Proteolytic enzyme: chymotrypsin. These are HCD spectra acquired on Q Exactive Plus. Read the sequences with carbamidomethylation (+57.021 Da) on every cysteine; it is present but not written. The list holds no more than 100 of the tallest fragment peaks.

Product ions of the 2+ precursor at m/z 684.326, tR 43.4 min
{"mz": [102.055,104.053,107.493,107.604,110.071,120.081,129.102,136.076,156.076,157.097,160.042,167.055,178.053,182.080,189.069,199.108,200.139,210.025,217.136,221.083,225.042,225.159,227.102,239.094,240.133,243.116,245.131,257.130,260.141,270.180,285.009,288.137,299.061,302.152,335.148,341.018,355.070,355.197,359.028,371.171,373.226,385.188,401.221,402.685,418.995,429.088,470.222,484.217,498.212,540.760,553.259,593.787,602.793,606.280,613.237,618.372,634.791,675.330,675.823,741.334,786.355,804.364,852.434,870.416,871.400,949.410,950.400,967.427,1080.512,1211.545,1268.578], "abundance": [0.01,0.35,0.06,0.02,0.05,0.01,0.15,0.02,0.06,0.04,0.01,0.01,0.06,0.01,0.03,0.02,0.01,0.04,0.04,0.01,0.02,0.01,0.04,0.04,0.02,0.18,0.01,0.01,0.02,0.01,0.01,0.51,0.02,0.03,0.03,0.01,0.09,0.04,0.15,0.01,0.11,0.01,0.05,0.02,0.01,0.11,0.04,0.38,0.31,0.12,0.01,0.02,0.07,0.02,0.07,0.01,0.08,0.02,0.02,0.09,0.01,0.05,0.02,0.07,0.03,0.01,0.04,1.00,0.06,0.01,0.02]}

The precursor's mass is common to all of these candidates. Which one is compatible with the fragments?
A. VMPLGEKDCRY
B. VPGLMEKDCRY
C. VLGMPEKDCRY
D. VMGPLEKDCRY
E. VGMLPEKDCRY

The answer is E. Series b and y, matched ions: 8 for A, 8 for B, 12 for C, 12 for D and 17 for E.

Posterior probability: 0.99
Marked peaks:
102.055 → immonium E
104.053 → immonium M
129.102 → a2
136.076 → immonium Y
157.097 → b2
182.080 → y1
189.069 → GM internal
199.108 → PE-CO internal
217.136 → ML-CO internal
227.102 → PE internal
245.131 → ML internal
260.141 → a3
288.137 → b3
302.152 → GML internal
355.197 → PEK internal
371.171 → y5²⁺
373.226 → a4
401.221 → b4
470.222 → PEKD internal
484.217 → y7²⁺
498.212 → y3
540.760 → y8²⁺
593.787 → b10²⁺
606.280 → y9²⁺
613.237 → y4
634.791 → y10²⁺
741.334 → y5
786.355 → PEKDCR internal
852.434 → b8-H2O
949.410 → y7-H2O
950.400 → y7-NH3
967.427 → y7
1080.512 → y8
1211.545 → y9
1268.578 → y10